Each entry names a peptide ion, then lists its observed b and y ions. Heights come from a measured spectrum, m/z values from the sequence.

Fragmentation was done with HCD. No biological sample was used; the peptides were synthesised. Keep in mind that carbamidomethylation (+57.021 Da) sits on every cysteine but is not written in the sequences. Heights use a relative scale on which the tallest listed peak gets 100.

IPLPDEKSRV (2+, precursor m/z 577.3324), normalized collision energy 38
m/z=211.144 relInt=38 assignment=b2
m/z=274.187 relInt=1 assignment=y2
m/z=309.682 relInt=2 assignment=y5++
m/z=324.228 relInt=3 assignment=b3
m/z=361.219 relInt=4 assignment=y3
m/z=367.196 relInt=3 assignment=y6++
m/z=415.722 relInt=41 assignment=y7++
m/z=472.264 relInt=4 assignment=y8++
m/z=489.314 relInt=9 assignment=y4
m/z=520.790 relInt=3 assignment=y9++
m/z=618.357 relInt=29 assignment=y5
m/z=733.384 relInt=15 assignment=y6
m/z=830.437 relInt=100 assignment=y7
m/z=943.521 relInt=17 assignment=y8
m/z=1040.573 relInt=11 assignment=y9

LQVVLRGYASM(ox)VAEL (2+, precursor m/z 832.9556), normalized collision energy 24
m/z=132.102 relInt=4 assignment=y1
m/z=242.150 relInt=66 assignment=b2
m/z=261.145 relInt=24 assignment=y2
m/z=332.182 relInt=21 assignment=y3
m/z=341.218 relInt=34 assignment=b3
m/z=431.250 relInt=17 assignment=y4
m/z=440.287 relInt=13 assignment=b4
m/z=500.801 relInt=3 assignment=b9++
m/z=544.317 relInt=13 assignment=b10++
m/z=553.371 relInt=5 assignment=b5
m/z=578.285 relInt=8 assignment=y5
m/z=617.834 relInt=100 assignment=b11++
m/z=665.317 relInt=14 assignment=y6
m/z=667.368 relInt=99 assignment=b12++
m/z=702.887 relInt=79 assignment=b13++
m/z=709.472 relInt=30 assignment=b6
m/z=712.384 relInt=2 assignment=y13++
m/z=736.355 relInt=7 assignment=y7
m/z=766.493 relInt=6 assignment=b7
m/z=767.408 relInt=77 assignment=b14++
m/z=776.414 relInt=3 assignment=y14++
m/z=929.557 relInt=39 assignment=b8
m/z=956.439 relInt=6 assignment=y9
m/z=1000.594 relInt=61 assignment=b9
m/z=1087.626 relInt=21 assignment=b10
m/z=1112.541 relInt=9 assignment=y10
m/z=1225.625 relInt=14 assignment=y11
m/z=1234.661 relInt=43 assignment=b11
m/z=1324.693 relInt=15 assignment=y12
m/z=1333.730 relInt=48 assignment=b12
m/z=1404.767 relInt=46 assignment=b13
m/z=1423.761 relInt=18 assignment=y13
m/z=1533.809 relInt=3 assignment=b14

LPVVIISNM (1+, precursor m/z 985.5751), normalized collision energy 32
m/z=211.144 relInt=15 assignment=b2
m/z=264.101 relInt=3 assignment=y2
m/z=310.213 relInt=35 assignment=b3
m/z=351.133 relInt=3 assignment=y3
m/z=409.281 relInt=100 assignment=b4
m/z=464.217 relInt=2 assignment=y4
m/z=522.365 relInt=47 assignment=b5
m/z=577.301 relInt=1 assignment=y5
m/z=635.449 relInt=7 assignment=b6
m/z=722.481 relInt=2 assignment=b7

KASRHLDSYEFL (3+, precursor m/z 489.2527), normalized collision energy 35
m/z=132.102 relInt=79 assignment=y1
m/z=279.170 relInt=35 assignment=y2
m/z=347.211 relInt=6 assignment=b6++
m/z=404.725 relInt=22 assignment=b7++
m/z=443.272 relInt=5 assignment=b4
m/z=448.241 relInt=35 assignment=b8++
m/z=529.773 relInt=49 assignment=b9++
m/z=594.294 relInt=100 assignment=b10++
m/z=667.828 relInt=17 assignment=b11++
m/z=693.415 relInt=9 assignment=b6
m/z=808.442 relInt=17 assignment=b7
m/z=895.474 relInt=6 assignment=b8
m/z=1058.538 relInt=6 assignment=b9
m/z=1187.580 relInt=10 assignment=b10

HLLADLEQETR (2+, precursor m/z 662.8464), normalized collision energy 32
m/z=175.119 relInt=4 assignment=y1
m/z=251.150 relInt=73 assignment=b2
m/z=276.167 relInt=10 assignment=y2
m/z=364.234 relInt=9 assignment=b3
m/z=405.209 relInt=2 assignment=y3
m/z=435.271 relInt=4 assignment=b4
m/z=533.268 relInt=6 assignment=y4
m/z=550.298 relInt=6 assignment=b5
m/z=662.310 relInt=9 assignment=y5
m/z=775.394 relInt=20 assignment=y6
m/z=792.425 relInt=2 assignment=b7
m/z=890.421 relInt=14 assignment=y7
m/z=961.458 relInt=38 assignment=y8
m/z=1049.526 relInt=2 assignment=b9
m/z=1074.543 relInt=100 assignment=y9
m/z=1187.627 relInt=28 assignment=y10

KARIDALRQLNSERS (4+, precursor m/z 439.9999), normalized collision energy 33
m/z=262.151 relInt=4 assignment=y2
m/z=391.194 relInt=4 assignment=y3
m/z=462.791 relInt=2 assignment=b8++
m/z=478.226 relInt=11 assignment=y4
m/z=495.260 relInt=3 assignment=y8++
m/z=519.953 relInt=4 assignment=y13+++
m/z=543.632 relInt=100 assignment=y14+++
m/z=551.802 relInt=3 assignment=y9++
m/z=583.362 relInt=2 assignment=b10++
m/z=587.320 relInt=13 assignment=y10++
m/z=592.269 relInt=6 assignment=y5
m/z=640.383 relInt=1 assignment=b11++
m/z=644.834 relInt=4 assignment=y11++
m/z=701.376 relInt=3 assignment=y12++
m/z=705.353 relInt=2 assignment=y6
m/z=833.411 relInt=1 assignment=y7

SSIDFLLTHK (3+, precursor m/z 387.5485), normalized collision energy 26
m/z=147.113 relInt=10 assignment=y1
m/z=175.071 relInt=39 assignment=b2
m/z=249.655 relInt=10 assignment=y4++
m/z=284.172 relInt=45 assignment=y2
m/z=288.155 relInt=4 assignment=b3
m/z=306.197 relInt=5 assignment=y5++
m/z=379.732 relInt=18 assignment=y6++
m/z=385.219 relInt=66 assignment=y3
m/z=403.182 relInt=23 assignment=b4
m/z=437.245 relInt=35 assignment=y7++
m/z=493.787 relInt=28 assignment=y8++
m/z=498.303 relInt=100 assignment=y4
m/z=537.303 relInt=14 assignment=y9++
m/z=550.251 relInt=8 assignment=b5
m/z=611.388 relInt=50 assignment=y5
m/z=663.335 relInt=2 assignment=b6
m/z=758.456 relInt=48 assignment=y6
m/z=873.483 relInt=86 assignment=y7